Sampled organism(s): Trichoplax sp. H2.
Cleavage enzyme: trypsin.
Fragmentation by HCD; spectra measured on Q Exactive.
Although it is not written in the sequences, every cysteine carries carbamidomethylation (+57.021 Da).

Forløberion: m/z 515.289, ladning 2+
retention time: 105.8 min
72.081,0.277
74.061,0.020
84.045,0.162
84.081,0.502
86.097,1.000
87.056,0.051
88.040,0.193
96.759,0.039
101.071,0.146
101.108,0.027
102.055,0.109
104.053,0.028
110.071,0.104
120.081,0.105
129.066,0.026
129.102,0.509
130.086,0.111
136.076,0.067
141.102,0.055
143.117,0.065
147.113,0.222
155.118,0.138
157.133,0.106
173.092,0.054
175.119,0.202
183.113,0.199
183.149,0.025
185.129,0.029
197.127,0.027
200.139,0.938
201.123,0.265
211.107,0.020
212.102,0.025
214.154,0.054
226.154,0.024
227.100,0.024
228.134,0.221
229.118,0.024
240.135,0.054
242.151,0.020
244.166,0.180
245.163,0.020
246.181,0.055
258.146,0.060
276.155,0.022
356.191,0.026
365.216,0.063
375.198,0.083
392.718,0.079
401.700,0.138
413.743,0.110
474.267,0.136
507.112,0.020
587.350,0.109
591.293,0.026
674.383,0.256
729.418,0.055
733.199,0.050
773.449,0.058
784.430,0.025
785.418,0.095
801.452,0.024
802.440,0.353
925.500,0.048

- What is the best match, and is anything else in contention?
  NIQSIVAER
Reliability: 0.99

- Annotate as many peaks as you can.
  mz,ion
86.097,L/I immonium
200.139,a2
802.440,y7
72.081,V immonium
201.123,int. SI
674.383,y6
228.134,b2
175.119,y1
183.113,int. SI-H2O
84.045,E-H2O immonium
101.071,Q immonium
474.267,y4
102.055,E immonium
587.350,y5
785.418,y7-NH3
375.198,y3
392.718,y7-H2O++
214.154,int. IQ-CO
87.056,a1
356.191,b3
784.430,y7-H2O
242.151,int. IQ
211.107,b2-NH3